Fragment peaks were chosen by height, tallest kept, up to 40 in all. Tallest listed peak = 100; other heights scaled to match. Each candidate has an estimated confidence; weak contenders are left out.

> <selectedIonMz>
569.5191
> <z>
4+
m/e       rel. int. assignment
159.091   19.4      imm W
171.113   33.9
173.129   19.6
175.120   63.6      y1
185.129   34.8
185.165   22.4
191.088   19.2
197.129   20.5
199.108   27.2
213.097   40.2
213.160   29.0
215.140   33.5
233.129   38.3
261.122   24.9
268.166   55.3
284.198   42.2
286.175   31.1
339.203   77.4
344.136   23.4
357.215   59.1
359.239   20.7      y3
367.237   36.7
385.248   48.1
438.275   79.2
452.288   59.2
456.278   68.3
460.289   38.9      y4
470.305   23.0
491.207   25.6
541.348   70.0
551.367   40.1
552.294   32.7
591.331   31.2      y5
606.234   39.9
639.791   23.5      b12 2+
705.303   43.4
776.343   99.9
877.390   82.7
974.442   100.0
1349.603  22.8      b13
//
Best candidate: FGWHAVEAAHDGAFGMMTALR (confidence 90%)
Elemental formula: C102H147N29O27S2; Calculated monoisotopic mass: 2274.0463 Da; Precursor mass error: +0.5 ppm; Share of listed intensity explained: 13%; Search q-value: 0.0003; Protein: ATP-dependent 6-phosphofructokinase (pfkA2, A0ABY3ZCT0); Location: 290-310; Organism: Streptomyces rimosus; Order not fixed by the main ion series: F1-G12, F14-M16, A19-L20

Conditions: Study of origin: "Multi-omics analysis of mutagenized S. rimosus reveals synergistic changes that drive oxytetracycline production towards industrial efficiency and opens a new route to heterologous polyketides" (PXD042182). This one is from Streptomyces rimosus subsp. rimosus. Sample details: material: cells. The digesting enzyme was trypsin. These spectra were measured on Q Exactive HF. Fragment peaks have been charge-reduced to 1+ wherever their charge could be determined.